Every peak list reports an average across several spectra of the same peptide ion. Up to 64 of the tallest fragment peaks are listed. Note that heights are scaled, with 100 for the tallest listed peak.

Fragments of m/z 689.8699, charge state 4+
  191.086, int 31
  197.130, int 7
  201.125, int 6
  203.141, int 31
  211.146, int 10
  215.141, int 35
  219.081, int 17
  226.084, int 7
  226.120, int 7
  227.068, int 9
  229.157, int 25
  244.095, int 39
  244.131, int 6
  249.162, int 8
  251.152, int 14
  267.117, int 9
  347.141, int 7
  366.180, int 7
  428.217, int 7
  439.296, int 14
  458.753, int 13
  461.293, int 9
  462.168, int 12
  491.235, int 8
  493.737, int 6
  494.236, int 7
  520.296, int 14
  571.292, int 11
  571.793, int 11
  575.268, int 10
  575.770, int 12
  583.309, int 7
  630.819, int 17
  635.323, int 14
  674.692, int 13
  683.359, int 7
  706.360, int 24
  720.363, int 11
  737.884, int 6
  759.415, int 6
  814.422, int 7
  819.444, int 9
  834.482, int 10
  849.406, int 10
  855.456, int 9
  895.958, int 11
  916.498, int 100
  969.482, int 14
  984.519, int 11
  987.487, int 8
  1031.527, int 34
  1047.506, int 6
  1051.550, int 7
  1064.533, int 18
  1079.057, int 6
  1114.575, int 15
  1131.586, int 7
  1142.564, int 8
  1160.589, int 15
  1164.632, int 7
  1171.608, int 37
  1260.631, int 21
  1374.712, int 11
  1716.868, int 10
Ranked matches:
- TLAEGQRVEFEITNGAKGPSAANVIAL: probable
PTMs: none
Intensity explained: 23%
Cleavages seen: 11 of 26
Protein: Cold shock-like protein CspE (cspE, P0A972)
Protein positions: 43-69
Order not fixed by the main ion series: T1-L2, A3-E9, I12-T13, N14-A16, K17-A21, A26-L27
Ions assigned: 197.130 = b2-H2O, 203.141 = y2, 215.141 = b2, 630.819 = b11(2+), 737.884 = b13(2+), 814.422 = b24(3+), 984.519 = b9, 1079.057 = b21(2+), 1114.575 = b22(2+), 1131.586 = b10, 1171.608 = b23(2+), 1260.631 = b11, 1716.868 = b16

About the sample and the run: The sample was sourced from Escherichia coli. These are HCD spectra.